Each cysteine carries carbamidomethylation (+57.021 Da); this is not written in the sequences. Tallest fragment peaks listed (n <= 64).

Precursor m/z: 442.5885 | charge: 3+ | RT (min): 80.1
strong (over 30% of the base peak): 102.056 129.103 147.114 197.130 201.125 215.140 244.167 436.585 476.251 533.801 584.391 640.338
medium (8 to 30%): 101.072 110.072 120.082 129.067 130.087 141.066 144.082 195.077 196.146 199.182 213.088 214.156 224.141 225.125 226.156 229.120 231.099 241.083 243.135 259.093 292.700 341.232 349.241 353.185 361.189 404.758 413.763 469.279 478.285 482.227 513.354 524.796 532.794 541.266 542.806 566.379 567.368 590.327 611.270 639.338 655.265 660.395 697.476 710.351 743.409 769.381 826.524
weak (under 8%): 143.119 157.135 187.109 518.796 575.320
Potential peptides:
#1 QLEEEIARLPK (confidence 99%)
Modified residues: none; Molecular formula: C58H100N16O19; Theoretical neutral mass: 1324.7351 Da; Precursor error: +6.5 ppm; Intensity explained: 65%; Protein match: Mitofusin-1 (MFN1, Q8IWA4); Residues: 690-700; Protein's organism: Homo sapiens
Explained peaks:
y1 147.114
y2 244.167
y4 513.354
y5 584.391
y5^2 292.700
y6 697.476
y6^2 349.241
y7 826.524
y7^2 413.763
y8^2 478.285
y9^2 542.806
b10^2 590.327
y1-H2O 129.103
y1-NH3 130.087
y2-H2O 226.156
y5-NH3 567.368
y7-H2O^2 404.758
y8-H2O^2 469.279
y9-H2O^2 533.801
b2-H2O 224.141
b2-NH3 225.125
b3-H2O 353.185
b4-H2O 482.227
b5-H2O 611.270
b8-H2O^2 476.251
b9-H2O^2 532.794
a1 101.072
a2 214.156
parent-H2O^3 436.585
internal LE-CO 215.140
internal EE-CO 231.099
internal EE-H2O 241.083
internal LE 243.135
internal EE 259.093
internal IAR 341.232
imm. E 102.056

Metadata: Sampled organism(s): Homo sapiens. Sample conditions: method: Q Exactive, LC-MS/MS. enzyme=trypsin. Fragmentation mode: HCD.